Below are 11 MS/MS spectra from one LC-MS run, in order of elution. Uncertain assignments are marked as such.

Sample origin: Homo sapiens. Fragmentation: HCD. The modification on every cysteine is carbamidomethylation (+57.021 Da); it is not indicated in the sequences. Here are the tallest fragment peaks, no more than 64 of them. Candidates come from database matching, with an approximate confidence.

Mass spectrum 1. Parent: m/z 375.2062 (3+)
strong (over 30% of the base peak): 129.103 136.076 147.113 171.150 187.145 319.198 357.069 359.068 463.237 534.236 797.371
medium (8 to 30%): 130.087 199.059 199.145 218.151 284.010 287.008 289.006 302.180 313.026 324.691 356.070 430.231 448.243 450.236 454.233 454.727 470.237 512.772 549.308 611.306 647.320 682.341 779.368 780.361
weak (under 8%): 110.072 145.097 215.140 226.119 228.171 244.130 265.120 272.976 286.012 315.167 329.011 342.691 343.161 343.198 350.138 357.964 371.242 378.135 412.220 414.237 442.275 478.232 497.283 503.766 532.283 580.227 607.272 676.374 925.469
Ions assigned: y1-H2O = 129.103, y7 = 797.371, y8++ = 463.237, imm(Y) = 136.076, a2 = 171.150, y1 = 147.113, y3 = 319.198, y4 = 448.243, y4-H2O = 430.231, y9++ = 512.772, y8-NH3++ = 454.727, y2 = 218.151, y6 = 682.341, y1-NH3 = 130.087, y5 = 611.306, y8-H2O++ = 454.233, b2 = 199.145, y9-H2O++ = 503.766, y8 = 925.469, int. VK = 228.171, int. VKD = 343.198, int. KDA = 315.167, int. KD = 244.130, int. KDAY = 478.232, int. DAY = 350.138, int. VKDA = 414.237, b6 = 676.374
Peptide call: VVKDAYETAK
Estimated probability: 0.99
Modified residues: none
Calculated mass: 1122.5921 Da
Precursor error: +4.2 ppm
Share of listed intensity explained: 58%
Backbone bonds with an ion: 9 of 9
From protein: [Pyruvate dehydrogenase (acetyl-transferring)] kinase isozyme 3, mitochondrial (PDK3, Q15120)
Taxon: Homo sapiens

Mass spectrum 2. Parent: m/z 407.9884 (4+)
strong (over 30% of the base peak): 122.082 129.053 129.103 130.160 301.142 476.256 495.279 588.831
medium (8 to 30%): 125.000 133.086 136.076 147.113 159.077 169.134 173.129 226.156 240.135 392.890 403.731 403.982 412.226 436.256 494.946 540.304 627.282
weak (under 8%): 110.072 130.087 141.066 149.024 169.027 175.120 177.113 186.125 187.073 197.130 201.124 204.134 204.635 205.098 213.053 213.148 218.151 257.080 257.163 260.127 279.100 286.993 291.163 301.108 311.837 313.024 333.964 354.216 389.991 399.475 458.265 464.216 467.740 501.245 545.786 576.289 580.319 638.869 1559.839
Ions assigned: y9++ = 588.831, y7++ = 476.256, y9+++ = 392.890, parent-NH3++++ iso1 = 403.982, parent-NH3++++ = 403.731, y8++ = 540.304, imm(Y) = 136.076, b2-NH3 = 240.135, b4-NH3 = 436.256, y6++ = 412.226, y1 = 175.120, y9-NH3++ = 580.319, b3 = 354.216, y11+++ = 458.265, y7-NH3++ = 467.740, y4++ = 291.163, b2 = 257.163
Peptide call: KQPVPKQIERYSR
Estimated probability: 0.99
Modified residues: none
Calculated mass: 1627.9158 Da
Precursor error: +5.3 ppm
Share of listed intensity explained: 41%
Backbone bonds with an ion: 8 of 12
From protein: [Pyruvate dehydrogenase (acetyl-transferring)] kinase isozyme 3, mitochondrial (PDK3, Q15120)
Taxon: Homo sapiens

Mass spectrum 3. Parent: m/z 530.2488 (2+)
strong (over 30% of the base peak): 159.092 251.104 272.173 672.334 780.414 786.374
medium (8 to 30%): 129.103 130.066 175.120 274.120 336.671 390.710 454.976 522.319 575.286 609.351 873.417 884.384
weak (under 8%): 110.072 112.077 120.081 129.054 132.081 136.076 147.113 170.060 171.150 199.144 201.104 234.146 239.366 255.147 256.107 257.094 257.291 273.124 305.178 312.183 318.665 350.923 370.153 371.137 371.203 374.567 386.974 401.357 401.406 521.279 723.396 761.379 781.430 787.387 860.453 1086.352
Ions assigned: y6 = 672.334, imm(W) = 159.092, y2 = 272.173, y7 = 786.374, y8 = 873.417, y1 = 175.120, y5 = 575.286, y6++ = 336.671, b2 = 274.120, b3-NH3 = 371.137, b3-H2O = 370.153, y2-NH3 = 255.147, b2-H2O = 256.107
Peptide call: WSNPSSEPR
Estimated probability: 0.99
Modified residues: none
Calculated mass: 1058.4781 Da
Precursor error: +4.6 ppm
Share of listed intensity explained: 50%
Backbone bonds with an ion: 6 of 8
From protein: [Pyruvate dehydrogenase (acetyl-transferring)] kinase isozyme 3, mitochondrial (PDK3, Q15120)
Taxon: Homo sapiens

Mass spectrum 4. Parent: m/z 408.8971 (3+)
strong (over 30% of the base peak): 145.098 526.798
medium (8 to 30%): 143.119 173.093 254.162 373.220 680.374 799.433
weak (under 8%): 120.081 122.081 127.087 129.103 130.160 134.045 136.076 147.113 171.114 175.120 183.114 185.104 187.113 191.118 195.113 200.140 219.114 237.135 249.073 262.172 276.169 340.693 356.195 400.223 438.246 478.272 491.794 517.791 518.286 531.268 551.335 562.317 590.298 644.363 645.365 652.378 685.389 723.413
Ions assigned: y9++ = 526.798, a2 = 145.098, y3 = 373.220, b2 = 173.093, y7 = 799.433, int. PR = 254.162, int. PRPSLE = 680.374, y1 = 175.120, y10++ = 562.317, y9-NH3++ = 518.286, int. PRPSL = 551.335, y3-NH3 = 356.195, y8++ = 478.272, y9-H2O++ = 517.791, y3++ = 187.113, int. PRPS = 438.246, y2 = 276.169, b7 = 723.413, y7++ = 400.223
Peptide call: TAPRPSLEPTR
Estimated probability: 0.99
Modified residues: none
Calculated mass: 1223.6622 Da
Precursor error: +5.9 ppm
Share of listed intensity explained: 73%
Backbone bonds with an ion: 8 of 10
From protein: [Pyruvate dehydrogenase (acetyl-transferring)] kinase isozyme 3, mitochondrial (PDK3, Q15120)
Taxon: Homo sapiens

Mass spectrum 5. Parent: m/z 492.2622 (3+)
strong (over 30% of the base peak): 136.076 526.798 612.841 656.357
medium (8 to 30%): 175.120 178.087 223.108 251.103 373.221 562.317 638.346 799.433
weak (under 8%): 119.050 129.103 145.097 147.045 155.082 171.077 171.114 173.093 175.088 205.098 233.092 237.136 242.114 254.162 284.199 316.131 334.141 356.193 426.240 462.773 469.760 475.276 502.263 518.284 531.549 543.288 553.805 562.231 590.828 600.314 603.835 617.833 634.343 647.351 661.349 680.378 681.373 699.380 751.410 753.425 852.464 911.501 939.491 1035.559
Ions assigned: y11++ = 612.841, y12++ = 656.357, imm(Y) = 136.076, y9++ = 526.798, y10++ = 562.317, a2 = 223.108, y3 = 373.221, y7 = 799.433, b2 = 251.103, y1 = 175.120, y9-NH3++ = 518.284, y12-H2O++ = 647.351, b11++ = 600.314, b3-H2O = 334.141, y3-NH3 = 356.193, b2-H2O = 233.092, int. PR = 254.162, int. TA-CO = 145.097, y9-NH3 = 1035.559, int. PRPSLE = 680.378, int. TA-H2O = 155.082, y11-H2O++ = 603.835, y10-NH3++ = 553.805, y4 = 502.263, y8-NH3++ = 469.760, int. TA = 173.093
Peptide call: YSTAPRPSLEPTR
Estimated probability: 0.99
Modified residues: none
Calculated mass: 1473.7576 Da
Precursor error: +4.9 ppm
Share of listed intensity explained: 82%
Backbone bonds with an ion: 9 of 12
From protein: [Pyruvate dehydrogenase (acetyl-transferring)] kinase isozyme 3, mitochondrial (PDK3, Q15120)
Taxon: Homo sapiens

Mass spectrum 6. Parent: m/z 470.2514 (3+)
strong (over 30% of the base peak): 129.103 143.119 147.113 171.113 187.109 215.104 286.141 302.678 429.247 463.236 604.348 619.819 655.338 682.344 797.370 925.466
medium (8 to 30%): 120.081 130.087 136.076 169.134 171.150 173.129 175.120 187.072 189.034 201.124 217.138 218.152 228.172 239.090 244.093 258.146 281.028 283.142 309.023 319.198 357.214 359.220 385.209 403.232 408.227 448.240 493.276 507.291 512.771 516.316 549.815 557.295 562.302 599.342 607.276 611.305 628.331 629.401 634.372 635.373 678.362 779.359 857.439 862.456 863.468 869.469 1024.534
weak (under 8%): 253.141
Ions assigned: y1-H2O = 129.103, y7 = 797.370, y12++ = 655.338, y8 = 925.466, y11++ = 619.819, a2 = 143.119, b3 = 286.141, b2 = 171.113, y1 = 147.113, int. DV-CO = 187.109, y6 = 682.344, int. DV = 215.104, y8++ = 463.236, y9 = 1024.534, y5 = 611.305, y9++ = 512.771, y1-NH3 = 130.087, y3 = 319.198, y10++ = 562.302, imm(Y) = 136.076, y2 = 218.152, y4 = 448.240, y7-H2O = 779.359, b4 = 385.209, int. VK = 228.172, int. AD = 187.072, a3 = 258.146, y2-NH3 = 201.124, a4 = 357.214
Peptide call: VADVVKDAYETAK
Estimated probability: 0.99
Modified residues: none
Calculated mass: 1407.7246 Da
Precursor error: +5.5 ppm
Share of listed intensity explained: 66%
Backbone bonds with an ion: 12 of 12
From protein: [Pyruvate dehydrogenase (acetyl-transferring)] kinase isozyme 3, mitochondrial (PDK3, Q15120)
Taxon: Homo sapiens

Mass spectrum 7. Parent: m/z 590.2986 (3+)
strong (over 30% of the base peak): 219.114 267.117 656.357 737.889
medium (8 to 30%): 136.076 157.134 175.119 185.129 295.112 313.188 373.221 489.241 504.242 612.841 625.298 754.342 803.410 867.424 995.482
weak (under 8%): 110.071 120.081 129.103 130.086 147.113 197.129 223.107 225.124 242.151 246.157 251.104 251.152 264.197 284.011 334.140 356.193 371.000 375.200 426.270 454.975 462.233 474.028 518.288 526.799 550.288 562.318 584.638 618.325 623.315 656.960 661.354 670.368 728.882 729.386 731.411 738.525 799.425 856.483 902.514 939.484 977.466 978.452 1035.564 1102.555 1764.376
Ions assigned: y13++ = 737.889, y12++ = 656.357, a2 = 267.117, imm(Y) = 136.076, y14++ = 803.410, y11++ = 612.841, b2 = 295.112, y3 = 373.221, y1 = 175.119, y9++ = 526.799, y10++ = 562.318, y13-H2O++ iso1 = 729.386, y13-H2O++ = 728.882, y9-NH3 = 1035.564, int. YS = 251.104, int. YS-CO = 223.107, y3-NH3 = 356.193, y9-NH3++ = 518.288
Peptide call: YMYSTAPRPSLEPTR
Estimated probability: 0.99
Modified residues: none
Calculated mass: 1767.8614 Da
Precursor error: +7.1 ppm
Share of listed intensity explained: 52%
Backbone bonds with an ion: 8 of 14
From protein: [Pyruvate dehydrogenase (acetyl-transferring)] kinase isozyme 3, mitochondrial (PDK3, Q15120)
Taxon: Homo sapiens

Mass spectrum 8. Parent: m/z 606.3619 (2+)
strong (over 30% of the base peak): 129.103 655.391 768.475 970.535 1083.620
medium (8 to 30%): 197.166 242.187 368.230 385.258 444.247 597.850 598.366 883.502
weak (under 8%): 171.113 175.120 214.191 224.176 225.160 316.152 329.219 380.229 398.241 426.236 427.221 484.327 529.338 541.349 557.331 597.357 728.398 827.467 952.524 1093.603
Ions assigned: y10 = 970.535, y7 = 655.391, y8 = 768.475, y11 = 1083.620, y9 = 883.502, y6 = 598.366, y3 = 385.258, parent-NH3++ = 597.850, b2 = 242.187, y3-NH3 = 368.230, b4 = 444.247, y1 = 175.120, parent-H2O++ = 597.357, a5 = 529.338, b9 = 827.467, b5 = 557.331, b2-H2O = 224.176, y10-H2O = 952.524, b3 = 329.219, y5 = 541.349, int. ISD = 316.152, int. LG = 171.113, a2 = 214.191, b4-NH3 = 427.221, b2-NH3 = 225.160, b8 = 728.398, y4 = 484.327, b4-H2O = 426.236
Peptide call: KISDLGGGVPLR
Estimated probability: 0.99
Modified residues: none
Calculated mass: 1210.7034 Da
Precursor error: +4.8 ppm
Share of listed intensity explained: 83%
Backbone bonds with an ion: 10 of 11
From protein: [Pyruvate dehydrogenase (acetyl-transferring)] kinase isozyme 3, mitochondrial (PDK3, Q15120)
Taxon: Homo sapiens

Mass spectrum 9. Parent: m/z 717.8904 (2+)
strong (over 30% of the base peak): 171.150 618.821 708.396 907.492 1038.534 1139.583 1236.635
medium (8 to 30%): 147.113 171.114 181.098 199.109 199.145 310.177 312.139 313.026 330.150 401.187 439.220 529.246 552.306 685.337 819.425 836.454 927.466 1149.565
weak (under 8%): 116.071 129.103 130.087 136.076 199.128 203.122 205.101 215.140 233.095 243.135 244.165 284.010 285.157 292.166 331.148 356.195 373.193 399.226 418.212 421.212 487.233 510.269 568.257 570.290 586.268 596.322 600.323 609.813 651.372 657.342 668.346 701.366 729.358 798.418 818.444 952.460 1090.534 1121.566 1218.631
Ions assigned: y11++ = 618.821, y9 = 1038.534, y8 = 907.492, y11 = 1236.635, a2 = 171.150, y10 = 1139.583, y6 = 708.396, int. PT = 199.109, y2 = 310.177, int. PT-CO = 171.114, y7 = 836.454, int. PTM-H2O = 312.139, b2 = 199.145, y4 = 552.306, int. PT-H2O = 181.098, y7-NH3 = 819.425, int. PTMA = 401.187, int. PTM = 330.150, y3 = 439.220, int. PTMAQ = 529.246, y1 = 147.113, y3-H2O = 421.212, y11-H2O++ = 609.813, y1-H2O = 129.103, imm(Y) = 136.076, y5 = 651.372, y1-NH3 = 130.087, int. PTMAQG = 586.268, int. IE = 243.135, y7-H2O = 818.444, int. TM-CO = 205.101, y10-H2O = 1121.566, int. TM = 233.095, y11-H2O = 1218.631, int. QGV = 285.157, y2-H2O = 292.166, int. IE-CO = 215.140, int. AQGV = 356.195, int. GVIE = 399.226, y10++ = 570.290
Peptide call: VVPTMAQGVIEYK
Estimated probability: 0.50
Next best: VVPTMAQGVLEYK - 0.50

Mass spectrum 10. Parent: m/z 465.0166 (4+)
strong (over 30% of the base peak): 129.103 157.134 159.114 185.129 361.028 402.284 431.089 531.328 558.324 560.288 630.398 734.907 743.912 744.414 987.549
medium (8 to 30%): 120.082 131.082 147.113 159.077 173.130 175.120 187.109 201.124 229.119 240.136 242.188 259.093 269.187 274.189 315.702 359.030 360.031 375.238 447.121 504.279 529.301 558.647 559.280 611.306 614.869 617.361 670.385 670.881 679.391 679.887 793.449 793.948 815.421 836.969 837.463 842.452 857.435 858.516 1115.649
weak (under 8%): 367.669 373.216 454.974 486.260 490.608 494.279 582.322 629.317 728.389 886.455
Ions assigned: int. SV-CO = 159.114, y12++ iso1 = 744.414, y12++ = 743.912, a2 = 157.134, y4 = 531.328, y1-H2O = 129.103, y8 = 987.549, y5 = 630.398, y3 = 402.284, y12-H2O++ = 734.907, y9++ = 558.324, b2 = 185.129, int. SV = 187.109, y5++ = 315.702, y7 = 858.516, y10++ = 614.869, y11++ iso1 = 679.887, y13++ iso1 = 793.948, y11-NH3++ = 670.881, y11++ = 679.391, y13++ = 793.449, int. VE-CO = 201.124, int. EE = 259.093, y11-H2O++ = 670.385, y13+++ = 529.301, y9 = 1115.649, int. VE = 229.119, int. AS = 159.077, y14++ = 836.969, int. LK = 242.188, b6-H2O = 611.306, int. AS-CO = 131.082, y1 = 147.113, y8++ = 494.279, int. KEID = 486.260, y6++ = 373.216, b6 = 629.317, b13++ = 728.389
Peptide call: LASVEELKEIDVEVRK
Estimated probability: 0.99
Modified residues: none
Calculated mass: 1856.0255 Da
Precursor error: +6.3 ppm
Share of listed intensity explained: 67%
Backbone bonds with an ion: 13 of 15
From protein: Pyruvate dehydrogenase E1 component subunit alpha, somatic form, mitochondrial (PDHA1, P08559)
Taxon: Homo sapiens

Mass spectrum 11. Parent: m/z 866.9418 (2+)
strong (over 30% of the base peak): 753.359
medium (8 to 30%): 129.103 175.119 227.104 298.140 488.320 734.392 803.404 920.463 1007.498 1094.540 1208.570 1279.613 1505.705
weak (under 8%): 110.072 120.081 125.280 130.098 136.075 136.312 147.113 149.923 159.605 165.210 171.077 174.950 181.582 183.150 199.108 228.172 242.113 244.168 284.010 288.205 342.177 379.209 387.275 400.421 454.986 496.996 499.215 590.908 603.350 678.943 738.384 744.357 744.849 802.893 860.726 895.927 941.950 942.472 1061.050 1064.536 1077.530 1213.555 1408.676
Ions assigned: y13++ = 753.359, y13 = 1505.705, y11 = 1279.613, y4 = 488.320, y8 = 1007.498, int. PE = 227.104, y10 = 1208.570, y1 = 175.119, y7 = 920.463, y9 = 1094.540, y6 = 734.392, int. PEA = 298.140, y13-NH3++ = 744.849, y12 = 1408.676, int. PE-CO = 199.108, b2 = 228.172, y5 = 603.350, y14++ = 802.893, y13-H2O++ = 744.357, int. PEANS = 499.215, y2 = 288.205, y3 = 387.275
Peptide call: KVPEANSSWMDTVIR
Estimated probability: 0.99
Modified residues: none
Calculated mass: 1731.8614 Da
Precursor error: +4.4 ppm
Share of listed intensity explained: 71%
Backbone bonds with an ion: 14 of 14
From protein: Dihydrolipoyllysine-residue acetyltransferase component of pyruvate dehydrogenase complex, mitochondrial (DLAT, P10515)
Taxon: Homo sapiens